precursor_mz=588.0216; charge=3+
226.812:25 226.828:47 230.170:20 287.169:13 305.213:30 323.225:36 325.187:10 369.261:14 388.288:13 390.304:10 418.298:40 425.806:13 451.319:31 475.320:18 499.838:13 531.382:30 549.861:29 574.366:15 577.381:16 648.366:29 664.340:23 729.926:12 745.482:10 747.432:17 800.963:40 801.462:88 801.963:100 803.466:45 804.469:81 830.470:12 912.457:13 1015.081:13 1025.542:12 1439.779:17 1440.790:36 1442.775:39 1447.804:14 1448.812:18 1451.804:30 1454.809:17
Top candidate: [TMTpro]-K[TMTpro]LFTPYTQR
How sure: fairly confident
Monoisotopic mass: 1761.0434 Da | Share of listed intensity explained: 12% | Bonds covered: 3 of 8 | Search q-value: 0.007 | From protein: DUF429 domain-containing protein (Bd1028, Q6MP38) | Position in protein: 153-161 | Neutral mass: 1761.043 Da | Order not shown by the fragments: F3-T4, P5-R9
Explained peaks:
mz,ion
305.213,whole tag
369.261,b1++
425.806,b2++
549.861,b4++
664.340,y5+
912.457,y7+
1025.542,y8+

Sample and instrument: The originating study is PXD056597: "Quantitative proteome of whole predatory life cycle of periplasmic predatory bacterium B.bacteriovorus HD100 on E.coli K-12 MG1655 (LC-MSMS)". Species of origin: Bdellovibrio bacteriovorus HD100. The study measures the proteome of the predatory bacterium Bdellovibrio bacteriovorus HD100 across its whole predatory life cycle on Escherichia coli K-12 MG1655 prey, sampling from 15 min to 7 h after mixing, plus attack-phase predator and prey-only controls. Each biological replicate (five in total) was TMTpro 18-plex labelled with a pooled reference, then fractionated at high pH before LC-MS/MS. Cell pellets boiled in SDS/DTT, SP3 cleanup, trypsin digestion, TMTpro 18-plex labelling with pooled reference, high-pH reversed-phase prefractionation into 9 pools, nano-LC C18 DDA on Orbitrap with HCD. The sample: strain: HD100 and K-12 MG1655; material: cell pellet; genotype: wild type; medium: Ca/HEPES buffer. Cleavage enzyme: trypsin. Tandem mass spectra were obtained on Orbitrap Fusion Lumos.